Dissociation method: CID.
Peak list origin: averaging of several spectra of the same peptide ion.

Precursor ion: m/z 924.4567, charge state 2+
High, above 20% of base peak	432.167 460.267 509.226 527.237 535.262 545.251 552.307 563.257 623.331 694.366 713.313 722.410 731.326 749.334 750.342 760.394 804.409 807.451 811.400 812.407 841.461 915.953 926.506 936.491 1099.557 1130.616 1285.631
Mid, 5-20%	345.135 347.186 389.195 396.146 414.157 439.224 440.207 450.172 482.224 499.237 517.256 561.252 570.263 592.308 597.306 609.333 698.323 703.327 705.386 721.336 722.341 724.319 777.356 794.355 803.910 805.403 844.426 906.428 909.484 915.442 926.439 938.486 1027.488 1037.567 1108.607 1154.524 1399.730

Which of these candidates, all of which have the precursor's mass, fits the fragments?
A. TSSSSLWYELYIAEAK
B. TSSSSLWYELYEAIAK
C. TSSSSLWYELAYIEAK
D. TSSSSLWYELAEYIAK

The answer is C, TSSSSLWYELAYIEAK. b and y ion matches: 10 for A, 9 for B, 12 for C and 10 for D.

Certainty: 99%
Interpreted peaks: {"y3": 347.186, "y4": 460.267, "y5": 623.331, "y6": 694.366, "y7": 807.451, "y8": 936.491, "y9": 1099.557, "y10": 1285.631, "b5": 450.172, "b6": 563.257, "b7": 749.334, "b10": 1154.524, "b4-H2O": 345.135, "b5-H2O": 432.167, "b6-H2O": 545.251, "b7-H2O": 731.326, "a6": 535.262, "a7": 721.336, "precursor-H2O++": 915.442, "precursor-H2O++ 13C": 915.953}